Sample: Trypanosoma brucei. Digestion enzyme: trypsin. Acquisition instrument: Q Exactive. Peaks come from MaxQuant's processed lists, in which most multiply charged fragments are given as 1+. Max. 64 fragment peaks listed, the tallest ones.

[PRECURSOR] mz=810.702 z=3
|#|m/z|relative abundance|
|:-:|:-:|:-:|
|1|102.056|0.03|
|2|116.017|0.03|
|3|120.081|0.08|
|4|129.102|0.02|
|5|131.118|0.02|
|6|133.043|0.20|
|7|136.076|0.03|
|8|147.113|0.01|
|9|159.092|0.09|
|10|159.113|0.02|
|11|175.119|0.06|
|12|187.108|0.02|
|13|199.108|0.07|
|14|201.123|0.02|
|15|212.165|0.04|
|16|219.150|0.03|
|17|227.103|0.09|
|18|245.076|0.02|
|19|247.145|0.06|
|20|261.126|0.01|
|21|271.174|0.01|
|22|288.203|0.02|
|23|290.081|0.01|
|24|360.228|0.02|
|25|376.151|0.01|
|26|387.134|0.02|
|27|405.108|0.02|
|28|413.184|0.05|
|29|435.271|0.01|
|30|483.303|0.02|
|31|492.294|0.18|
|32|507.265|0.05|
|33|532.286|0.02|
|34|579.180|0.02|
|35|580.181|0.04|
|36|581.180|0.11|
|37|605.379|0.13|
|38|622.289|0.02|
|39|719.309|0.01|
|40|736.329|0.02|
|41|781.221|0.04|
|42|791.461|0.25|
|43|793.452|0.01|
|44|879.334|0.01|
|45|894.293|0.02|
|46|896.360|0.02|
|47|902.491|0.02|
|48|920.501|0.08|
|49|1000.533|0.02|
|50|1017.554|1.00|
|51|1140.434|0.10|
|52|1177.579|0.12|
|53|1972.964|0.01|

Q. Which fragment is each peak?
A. 175.119 = y1 +R, 288.203 = y2 +L, 435.271 = y3 +F, 492.294 = y4 +G, 605.379 = y5 +L, 791.461 = y6 +W, 920.501 = y7 +E, 1017.554 = y8 +P, 1177.579 = y9 +C[Carbamidomethyl], 247.145 = b2 +VF, 360.228 = b3 +I, 507.265 = b4 +M[Oxidation], 622.289 = b5 +D, 736.329 = b6 +N, 896.360 = b7 +C[Carbamidomethyl], 1140.434 = b9 +ED, 271.174 = y2-NH3, 902.491 = y7-H2O, 1000.533 = y8-NH3, 719.309 = b6-NH3, 879.334 = b7-NH3, 219.150 = a2, 199.108 = int(PE-CO), 227.103 = int(PE), 245.076 = int(ED), 261.126 = int(IM[Oxidation]), 290.081 = int(C[Carbamidomethyl]E), 376.151 = int(IM[Oxidation]D), 387.134 = int(C[Carbamidomethyl]PE), 405.108 = int(C[Carbamidomethyl]ED), 413.184 = int(PEW), 102.056 = immonium E, 120.081 = immonium F, 133.043 = immonium C(cam), 159.092 = immonium W

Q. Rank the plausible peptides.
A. VFIM[Oxidation]DNC[Carbamidomethyl]EDLC[Carbamidomethyl]PEWLGFLR
How sure: high

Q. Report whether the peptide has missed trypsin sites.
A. No missed cleavages.

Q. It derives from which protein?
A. Heat shock protein 83 (HSP83, P12861), residues 343 to 361.

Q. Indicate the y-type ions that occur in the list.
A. y1, y2, y3, y4, y5, y6, y7, y8 and y9.